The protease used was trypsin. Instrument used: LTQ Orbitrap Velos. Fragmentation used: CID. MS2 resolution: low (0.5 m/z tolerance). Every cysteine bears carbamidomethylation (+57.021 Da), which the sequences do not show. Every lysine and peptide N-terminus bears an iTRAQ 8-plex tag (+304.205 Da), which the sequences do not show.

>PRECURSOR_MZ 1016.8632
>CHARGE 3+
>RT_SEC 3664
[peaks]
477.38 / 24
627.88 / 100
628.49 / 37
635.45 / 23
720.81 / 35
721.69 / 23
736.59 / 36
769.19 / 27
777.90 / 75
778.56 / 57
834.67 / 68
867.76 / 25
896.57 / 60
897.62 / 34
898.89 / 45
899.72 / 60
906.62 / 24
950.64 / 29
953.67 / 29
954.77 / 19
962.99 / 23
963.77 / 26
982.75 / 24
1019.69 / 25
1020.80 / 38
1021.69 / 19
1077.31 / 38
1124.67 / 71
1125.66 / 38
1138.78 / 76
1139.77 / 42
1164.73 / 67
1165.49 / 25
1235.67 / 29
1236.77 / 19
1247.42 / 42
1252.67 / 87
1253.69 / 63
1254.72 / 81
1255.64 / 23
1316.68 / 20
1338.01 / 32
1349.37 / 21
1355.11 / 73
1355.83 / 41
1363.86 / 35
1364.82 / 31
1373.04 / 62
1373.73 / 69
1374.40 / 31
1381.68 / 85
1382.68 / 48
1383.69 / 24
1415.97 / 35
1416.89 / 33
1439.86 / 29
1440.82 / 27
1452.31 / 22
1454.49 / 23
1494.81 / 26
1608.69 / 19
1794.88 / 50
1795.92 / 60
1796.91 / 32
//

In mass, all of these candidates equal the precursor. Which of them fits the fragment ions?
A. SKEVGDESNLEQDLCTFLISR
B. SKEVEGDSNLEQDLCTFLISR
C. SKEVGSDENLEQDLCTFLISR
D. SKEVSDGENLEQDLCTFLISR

Candidate D, SKEVSDGENLEQDLCTFLISR. Matched fragment ions of the b and y series: 20 for A, 20 for B, 20 for C and 24 for D.

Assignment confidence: 0.99
Peaks accounted for:
b6(2+): 627.88
y10: 1252.67
y11: 1381.68
b6: 1254.72
b9(2+): 777.90
y9: 1124.67
b10(2+): 834.67
y10 iso1: 1253.69
y15 iso1: 1795.92
y7: 896.57
y15: 1794.88
y11 iso1: 1382.68
b11(2+): 898.89
b13(2+): 1020.80
y9 iso1: 1125.66
b14(2+): 1077.31
y6: 736.59
y7 iso1: 897.62
b18(2+): 1338.01
y10-17: 1235.67
b3: 953.67
y12: 1494.81
b3(2+): 477.38
b6 iso1: 1255.64
b12(2+): 962.99
y5: 635.45
b3 iso1: 954.77